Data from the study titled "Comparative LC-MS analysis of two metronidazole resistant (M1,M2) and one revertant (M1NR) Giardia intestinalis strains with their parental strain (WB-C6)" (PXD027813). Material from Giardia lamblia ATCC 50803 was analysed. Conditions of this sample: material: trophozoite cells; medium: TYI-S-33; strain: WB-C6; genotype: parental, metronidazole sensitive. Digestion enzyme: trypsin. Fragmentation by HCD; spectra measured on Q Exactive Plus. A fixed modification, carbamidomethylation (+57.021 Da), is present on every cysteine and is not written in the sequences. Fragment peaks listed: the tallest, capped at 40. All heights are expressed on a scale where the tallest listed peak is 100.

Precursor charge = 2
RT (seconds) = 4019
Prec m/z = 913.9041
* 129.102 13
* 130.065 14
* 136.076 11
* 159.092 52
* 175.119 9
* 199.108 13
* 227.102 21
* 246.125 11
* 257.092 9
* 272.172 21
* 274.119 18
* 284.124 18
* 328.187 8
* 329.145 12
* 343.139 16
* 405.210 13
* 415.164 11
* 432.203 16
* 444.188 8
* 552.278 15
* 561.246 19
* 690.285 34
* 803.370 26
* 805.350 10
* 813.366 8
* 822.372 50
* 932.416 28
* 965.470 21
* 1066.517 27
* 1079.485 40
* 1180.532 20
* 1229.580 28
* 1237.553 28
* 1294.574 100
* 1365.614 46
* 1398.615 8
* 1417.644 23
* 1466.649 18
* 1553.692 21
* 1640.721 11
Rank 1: WSSTAGGTFEIEECPR
Probability: 0.99
Molecular formula: C78H115N21O28S; Precursor error: -0.3 ppm; Share of listed intensity explained: 62%; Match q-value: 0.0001; Source protein: Heat shock protein 90 (GL50803_0098054, A0A644F9H9); Precursor neutral mass: 1825.794 Da; Residues the ladder does not order: none
Peaks accounted for: 159.09 imm W, 175.12 y(1), 246.13 a(2), 272.17 y(2), 274.12 b(2), 343.14 b(3)-H2O, 432.20 y(3), 444.19 b(4)-H2O, 561.25 y(4), 690.29 y(5), 803.37 y(6), 932.42 y(7), 1079.49 y(8), 1180.53 y(9), 1237.55 y(10), 1294.57 y(11), 1365.61 y(12), 1466.65 y(13), 1553.69 y(14), 1640.72 y(15)